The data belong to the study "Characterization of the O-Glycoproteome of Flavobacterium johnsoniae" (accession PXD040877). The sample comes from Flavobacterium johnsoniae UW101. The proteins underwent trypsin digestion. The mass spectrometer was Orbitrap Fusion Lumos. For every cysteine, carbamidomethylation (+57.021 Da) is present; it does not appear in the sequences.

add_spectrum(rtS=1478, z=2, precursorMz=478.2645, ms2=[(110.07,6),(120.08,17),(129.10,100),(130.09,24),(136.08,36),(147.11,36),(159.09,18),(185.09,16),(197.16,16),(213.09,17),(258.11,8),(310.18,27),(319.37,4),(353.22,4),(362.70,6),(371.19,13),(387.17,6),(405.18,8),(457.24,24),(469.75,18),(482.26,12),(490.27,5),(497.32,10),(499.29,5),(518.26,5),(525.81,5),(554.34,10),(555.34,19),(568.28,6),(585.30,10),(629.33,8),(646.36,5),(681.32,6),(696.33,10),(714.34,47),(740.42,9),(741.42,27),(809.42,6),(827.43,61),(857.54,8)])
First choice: KLEQFYK (prob. 99%)
PTMs: none | Chemical formula: C46H70N10O12 | Precursor mass error: -3.2 ppm | Share of listed intensity explained: 73% | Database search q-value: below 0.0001 | Precursor neutral mass: 954.514 Da
Peak identities:
mz,ion
120.08,imm F
129.10,y1-H2O
130.09,y1-NH3
136.08,imm Y
147.11,y1
258.11,internal-EQ
310.18,y2
353.22,b3-H2O
371.19,internal-LEQ
387.17,internal-EQF-H2O
405.18,internal-EQF
457.24,y3
469.75,precursor-NH3++
482.26,b4-NH3
499.29,b4
518.26,internal-LEQF
568.28,y4-NH3
585.30,y4
629.33,b5-NH3
646.36,b5
696.33,y5-H2O
714.34,y5
809.42,b6
827.43,y6